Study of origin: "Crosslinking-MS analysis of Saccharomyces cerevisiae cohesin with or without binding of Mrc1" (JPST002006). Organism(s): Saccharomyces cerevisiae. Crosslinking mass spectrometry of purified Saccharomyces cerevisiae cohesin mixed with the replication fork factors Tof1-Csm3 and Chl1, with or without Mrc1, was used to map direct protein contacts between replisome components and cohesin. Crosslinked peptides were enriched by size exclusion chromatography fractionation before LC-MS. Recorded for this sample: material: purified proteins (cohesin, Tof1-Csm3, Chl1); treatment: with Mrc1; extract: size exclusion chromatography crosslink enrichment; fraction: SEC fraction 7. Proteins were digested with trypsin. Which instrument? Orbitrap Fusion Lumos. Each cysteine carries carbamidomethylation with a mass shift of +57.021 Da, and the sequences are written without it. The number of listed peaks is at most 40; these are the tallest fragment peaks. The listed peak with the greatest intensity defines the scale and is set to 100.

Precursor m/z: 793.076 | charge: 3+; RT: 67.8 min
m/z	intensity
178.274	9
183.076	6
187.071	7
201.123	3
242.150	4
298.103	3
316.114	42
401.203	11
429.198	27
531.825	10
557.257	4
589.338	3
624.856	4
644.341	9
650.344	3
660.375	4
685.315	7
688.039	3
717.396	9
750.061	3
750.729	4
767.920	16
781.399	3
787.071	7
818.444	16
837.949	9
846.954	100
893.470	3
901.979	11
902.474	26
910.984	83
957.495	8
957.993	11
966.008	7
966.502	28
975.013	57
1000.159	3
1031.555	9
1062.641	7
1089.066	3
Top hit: (+42.01)-SADLQQGTTNAADFSLTVLRAR
Certainty: secure, 99%
Also possible: none
Modified residues: acetylation on the N-terminus; Monoisotopic mass: 2376.2034 Da; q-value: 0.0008; Source protein: Topoisomerase 1-associated factor 1 (TOF1, P53840); Location: 2-23; Protein's organism: Saccharomyces cerevisiae; Neutral mass: 2376.206 Da
Labelled peaks: 1062.641 = y(9), 531.825 = y(9)^2, 589.338 = y(10)^2, 624.856 = y(11)^2, 660.375 = y(12)^2, 717.396 = y(13)^2, 767.920 = y(14)^2, 818.444 = y(15)^2, 846.954 = y(16)^2, 910.984 = y(17)^2, 975.013 = y(18)^2, 1031.555 = y(19)^2, 688.039 = y(19)^3, 1089.066 = y(20)^2, 750.061 = y(21)^3, 316.114 = b(3), 429.198 = b(4), 557.257 = b(5), 685.315 = b(6), 837.949 = y(16)-18^2, 901.979 = y(17)-18^2, 902.474 = y(17)-17^2, 966.008 = y(18)-18^2, 966.502 = y(18)-17^2, 183.076 = b(2)-18, 298.103 = b(3)-18, 401.203 = a(4), 787.071 = precursor-18^3, 187.071 = internal-AD, 201.123 = internal-SL, 242.150 = internal-LQ